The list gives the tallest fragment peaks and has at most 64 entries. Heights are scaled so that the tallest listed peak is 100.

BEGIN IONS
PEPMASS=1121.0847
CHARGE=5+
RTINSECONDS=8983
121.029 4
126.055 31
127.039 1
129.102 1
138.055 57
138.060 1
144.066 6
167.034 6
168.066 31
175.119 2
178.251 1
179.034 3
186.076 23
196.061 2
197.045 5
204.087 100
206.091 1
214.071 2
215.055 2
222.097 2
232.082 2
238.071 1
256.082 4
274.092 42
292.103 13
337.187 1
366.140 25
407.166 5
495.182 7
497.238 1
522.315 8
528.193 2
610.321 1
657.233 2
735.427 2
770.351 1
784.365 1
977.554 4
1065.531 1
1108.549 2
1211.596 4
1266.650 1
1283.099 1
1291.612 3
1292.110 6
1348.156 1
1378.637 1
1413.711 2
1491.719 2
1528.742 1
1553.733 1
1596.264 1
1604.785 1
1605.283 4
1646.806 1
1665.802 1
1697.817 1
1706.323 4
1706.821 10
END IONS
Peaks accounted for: y1 +R at 175.119, y4 +PHL at 522.315, y6 +NV at 735.427, y8 +LE at 977.554, y11 +SSD at 1266.650, y12 +F at 1413.711, y13 +D at 1528.742, y14 +H at 1665.802, y21^2 at 1211.596, y22^2 +C[+57.0215] at 1291.612, y23^2 +I at 1348.156, y22-17^2 at 1283.099, b5-17 at 497.238, b6-17 at 610.321, b7-17 at 770.351, ox HexNAc fragment at 138.055, ox HexNAc fragment at 144.066, ox HexNAc-2H2O at 168.066, ox HexNAc-H2O at 186.076, ox HexNAc at 204.087, ox NeuAc-H2O at 274.092, ox NeuAc at 292.103, ox HexHexNAc at 366.140, ox Hex2HexNAc at 528.193, ox HexHexNAcNeuAc at 657.233, Y0^2 at 1604.785, Y1^2 at 1706.323, y22^2 M+1 at 1292.110, Y0^2 M+1 at 1605.283, Y1^2 M+1 at 1706.821
Putative peptide: INGTQIC[+57.0215]PNDLVAFHDFSSDLENVPHLR with an N-glycan of about 2393 Da, composition not settled
Match confidence: 0.90
Precursor neutral mass: 5600.387 Da

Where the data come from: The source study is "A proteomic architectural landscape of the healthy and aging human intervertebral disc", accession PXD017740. Sample from Homo sapiens. Sample conditions: material: intervertebral disc; extract: 4M guanidine hydrochloride extract, tryptic peptides; fraction: high pH reversed-phase fraction 2. Protease used: trypsin. MS2 spectra: HCD, acquired on Orbitrap Fusion Lumos.